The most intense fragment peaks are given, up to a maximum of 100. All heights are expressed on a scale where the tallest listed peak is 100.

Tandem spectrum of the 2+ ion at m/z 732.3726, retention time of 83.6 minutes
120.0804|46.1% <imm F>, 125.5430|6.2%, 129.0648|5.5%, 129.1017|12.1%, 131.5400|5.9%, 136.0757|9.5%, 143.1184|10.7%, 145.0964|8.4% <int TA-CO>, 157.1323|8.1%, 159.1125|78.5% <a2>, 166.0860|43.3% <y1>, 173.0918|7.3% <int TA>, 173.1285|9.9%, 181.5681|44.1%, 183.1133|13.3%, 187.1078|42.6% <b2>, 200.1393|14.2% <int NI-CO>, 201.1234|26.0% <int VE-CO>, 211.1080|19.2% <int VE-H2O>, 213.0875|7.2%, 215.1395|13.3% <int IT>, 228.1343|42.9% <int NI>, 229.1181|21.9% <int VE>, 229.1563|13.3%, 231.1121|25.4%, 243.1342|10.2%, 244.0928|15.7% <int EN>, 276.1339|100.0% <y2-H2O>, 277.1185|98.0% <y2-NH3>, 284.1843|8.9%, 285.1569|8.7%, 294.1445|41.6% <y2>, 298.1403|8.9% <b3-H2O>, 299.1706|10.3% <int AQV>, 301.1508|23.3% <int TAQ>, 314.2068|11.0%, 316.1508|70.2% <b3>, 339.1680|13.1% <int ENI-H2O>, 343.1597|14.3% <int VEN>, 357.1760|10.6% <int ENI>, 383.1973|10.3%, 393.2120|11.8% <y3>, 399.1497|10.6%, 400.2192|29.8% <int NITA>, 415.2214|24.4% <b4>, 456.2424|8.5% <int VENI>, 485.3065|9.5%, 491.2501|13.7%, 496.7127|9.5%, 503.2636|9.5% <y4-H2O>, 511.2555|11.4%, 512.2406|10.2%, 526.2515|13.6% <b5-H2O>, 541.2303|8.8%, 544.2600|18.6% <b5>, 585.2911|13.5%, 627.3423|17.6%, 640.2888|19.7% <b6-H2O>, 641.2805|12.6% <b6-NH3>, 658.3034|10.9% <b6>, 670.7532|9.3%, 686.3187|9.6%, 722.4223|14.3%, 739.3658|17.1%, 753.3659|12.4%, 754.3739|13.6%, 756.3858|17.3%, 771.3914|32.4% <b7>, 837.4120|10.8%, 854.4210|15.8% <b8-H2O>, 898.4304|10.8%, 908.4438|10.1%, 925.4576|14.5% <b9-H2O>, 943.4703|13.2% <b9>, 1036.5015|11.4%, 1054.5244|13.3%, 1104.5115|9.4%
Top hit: SVEVENITAQVQF
Match confidence: confident, 99%
Calculated monoisotopic mass: 1462.7304 Da; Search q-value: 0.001; Measured neutral mass: 1462.731 Da; Residues whose order the peaks leave open: S1-V2, T8-A9

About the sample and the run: Origin (species): Homo sapiens. Digestion: chymotrypsin. Acquisition details: instrument Orbitrap Eclipse, fragmentation HCD.